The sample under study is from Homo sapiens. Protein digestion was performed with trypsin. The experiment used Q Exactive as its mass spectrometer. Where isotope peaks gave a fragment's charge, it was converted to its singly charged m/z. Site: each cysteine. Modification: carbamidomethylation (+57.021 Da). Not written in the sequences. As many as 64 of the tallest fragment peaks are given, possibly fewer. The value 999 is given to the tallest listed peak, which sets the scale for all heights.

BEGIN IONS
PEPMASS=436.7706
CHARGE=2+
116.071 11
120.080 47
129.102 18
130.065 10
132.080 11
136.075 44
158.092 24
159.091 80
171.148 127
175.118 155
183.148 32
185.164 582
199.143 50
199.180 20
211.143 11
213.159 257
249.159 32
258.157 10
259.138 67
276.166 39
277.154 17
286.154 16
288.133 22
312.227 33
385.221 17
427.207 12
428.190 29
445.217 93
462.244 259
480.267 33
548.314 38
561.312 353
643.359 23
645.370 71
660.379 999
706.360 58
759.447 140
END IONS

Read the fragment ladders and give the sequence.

Taking the precursor at m/z 436.7706 with its charge of 2+, we get a neutral mass of 871.527 Da.

y series, C-terminal end first, starting from the mass of water plus a proton (19.018):
y1 175.118: +156.100 = R
y2 276.166: +101.048 = T
y3 462.244: +186.078 = W
y4 561.312: +99.068 = V
y5 660.379: +99.067 = V
y6 759.447: +99.068 = V
Remaining mass between the last y ion and MH+: 113.09 = L/I

b series, read from the N-terminus, starting from a proton (1.007):
b2 213.159: +212.152 = a gap that fits L/I + V (order open)
b3 312.227: +99.068 = V

LVVVWTR, calculated mass 871.528 Da, is the peptide that was matched. Note that the steps do not separate L from I.

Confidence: confident, 99%
Assignments: 175.118: y1, 276.166: y2, 462.244: y3, 561.312: y4, 660.379: y5, 759.447: y6, 213.159: b2, 312.227: b3, 158.092: y1-NH3, 258.157: y2-H2O, 259.138: y2-NH3, 445.217: y3-NH3, 643.359: y5-NH3, 185.164: a2, 171.148: int VV-CO, 199.143: int VV, 286.154: int VW, 288.133: int WT, 385.221: int VVW, 159.091: immonium W